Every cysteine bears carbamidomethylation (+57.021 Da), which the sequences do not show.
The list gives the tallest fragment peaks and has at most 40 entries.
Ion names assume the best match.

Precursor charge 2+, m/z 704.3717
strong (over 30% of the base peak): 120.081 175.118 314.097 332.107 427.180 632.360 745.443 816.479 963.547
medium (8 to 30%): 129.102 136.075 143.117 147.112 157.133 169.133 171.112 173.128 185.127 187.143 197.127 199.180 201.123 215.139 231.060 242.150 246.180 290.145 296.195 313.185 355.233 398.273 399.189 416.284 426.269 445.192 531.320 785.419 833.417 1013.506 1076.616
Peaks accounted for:
* 147.112 = y1 +K
* 246.180 = y2 +V
* 416.284 = y4 +GI
* 632.360 = y6 +TD
* 745.443 = y7 +L
* 816.479 = y8 +A
* 963.547 = y9 +F
* 231.060 = b2 +DD
* 332.107 = b3 +T
* 445.192 = b4 +L
* 129.102 = y1-H2O
* 398.273 = y4-H2O
* 314.097 = b3-H2O
* 427.180 = b4-H2O
* 143.117 = internal GI-CO
* 157.133 = internal AL-CO
* 171.112 = internal GI
* 185.127 = internal AL
* 187.143 = internal TL-CO
* 197.127 = internal TL-H2O
* 215.139 = internal TL
* 120.081 = imm(F)
Likeliest peptide: DDTLFALTDGIVK, probability 0.99
Molecular formula: C63H102N14O22
Calculated mass: 1406.7293 Da
Intensity explained: 72%

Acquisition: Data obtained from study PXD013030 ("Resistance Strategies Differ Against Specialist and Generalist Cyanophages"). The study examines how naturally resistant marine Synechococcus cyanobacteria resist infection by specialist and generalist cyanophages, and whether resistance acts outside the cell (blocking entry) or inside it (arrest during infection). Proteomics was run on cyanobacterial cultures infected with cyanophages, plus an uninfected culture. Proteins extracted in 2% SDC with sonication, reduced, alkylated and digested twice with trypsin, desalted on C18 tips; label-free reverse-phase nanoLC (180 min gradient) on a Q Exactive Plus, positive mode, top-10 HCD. Recorded for this sample: organism: Synechococcus; treatment: cyanophage infection. Digestion: trypsin. The spectra were recorded with HCD fragmentation.